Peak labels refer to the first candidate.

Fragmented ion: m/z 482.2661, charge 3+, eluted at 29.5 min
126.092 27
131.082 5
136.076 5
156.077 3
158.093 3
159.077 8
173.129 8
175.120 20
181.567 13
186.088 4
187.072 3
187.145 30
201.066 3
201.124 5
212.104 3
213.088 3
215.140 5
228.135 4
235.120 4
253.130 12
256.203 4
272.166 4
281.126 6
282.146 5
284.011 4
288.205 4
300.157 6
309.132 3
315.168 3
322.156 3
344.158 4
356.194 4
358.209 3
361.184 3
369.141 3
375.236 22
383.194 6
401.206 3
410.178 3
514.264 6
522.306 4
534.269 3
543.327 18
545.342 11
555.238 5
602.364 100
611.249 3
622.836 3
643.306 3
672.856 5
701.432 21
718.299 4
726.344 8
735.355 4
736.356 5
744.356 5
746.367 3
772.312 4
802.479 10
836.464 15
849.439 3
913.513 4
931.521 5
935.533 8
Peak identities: 602.364 y5, 126.092 Imm-K(ac)-NH3, 375.236 y3, 701.432 y6, 175.120 y1, 545.342 y4, 802.479 y7, 726.344 b7-H2O, 173.129 int. TV-CO, 159.077 b2, 383.194 int. K(+42.01)ET-H2O, 300.157 int. K(+42.01)E, 514.264 b5, 131.082 a2, 931.521 y8, 201.124 int. TV, 744.356 b7, 282.146 int. K(+42.01)E-H2O, 228.135 int. GK(+42.01), 913.513 y8-H2O, 288.205 y2, 186.088 int. GQ, 344.158 b4, 356.194 int. GQK(+42.01), 401.206 int. K(+42.01)ET, 358.209 y3-NH3, 315.168 int. GK(+42.01)S, 643.306 b6, 158.093 y1-NH3, 322.156 b6++
Call: ASGQK(+42.01)ETVGK(+42.01)SLR (prob. 90%)
Modifications: acetylation on K5 and acetylation on K10; Molecular formula: C60H105N19O22; Calculated monoisotopic mass: 1443.7682 Da; Mass error: +5.7 ppm; Explained intensity: 61%; Organism: Saccharomyces cerevisiae; Precursor neutral mass: 1443.776 Da; Order taken from the database: A1-S2, G3-Q4

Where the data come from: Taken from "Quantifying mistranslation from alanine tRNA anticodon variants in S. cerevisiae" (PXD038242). The sample was obtained from Saccharomyces cerevisiae. Experimental condition: material: cells; medium: medium lacking leucine and uracil. Protease: trypsin. Note that the data were acquired on Orbitrap Eclipse with HCD fragmentation.